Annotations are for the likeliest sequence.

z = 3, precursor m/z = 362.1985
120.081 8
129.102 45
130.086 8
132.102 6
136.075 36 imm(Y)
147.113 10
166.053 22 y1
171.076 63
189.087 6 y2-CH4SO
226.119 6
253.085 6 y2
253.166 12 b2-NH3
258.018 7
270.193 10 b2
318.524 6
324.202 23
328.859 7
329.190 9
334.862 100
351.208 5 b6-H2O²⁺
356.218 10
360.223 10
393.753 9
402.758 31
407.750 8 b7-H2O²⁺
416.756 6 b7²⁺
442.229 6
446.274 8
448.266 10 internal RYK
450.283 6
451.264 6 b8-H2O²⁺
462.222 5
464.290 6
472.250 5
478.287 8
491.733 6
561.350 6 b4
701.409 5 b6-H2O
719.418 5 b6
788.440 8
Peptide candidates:
  LRYKGTLSM(ox) - 0.99
PTMs: oxidation on M9 | Chemical formula: C47H81N13O14S | Theoretical neutral mass: 1083.5747 Da | Precursor mass error: -0.9 ppm | Order not shown by the fragments: L1-R2, Y3-K4, G5-T6

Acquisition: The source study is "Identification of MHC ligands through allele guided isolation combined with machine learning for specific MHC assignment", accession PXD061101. The sample is from Homo sapiens. Experimental condition: strain: LP-1; material: cell line MHC class I immunopeptides; extract: sequential acetonitrile elution (mix). Which protease was used? None; the peptides were measured undigested. MS2 spectra: HCD, acquired on Q Exactive.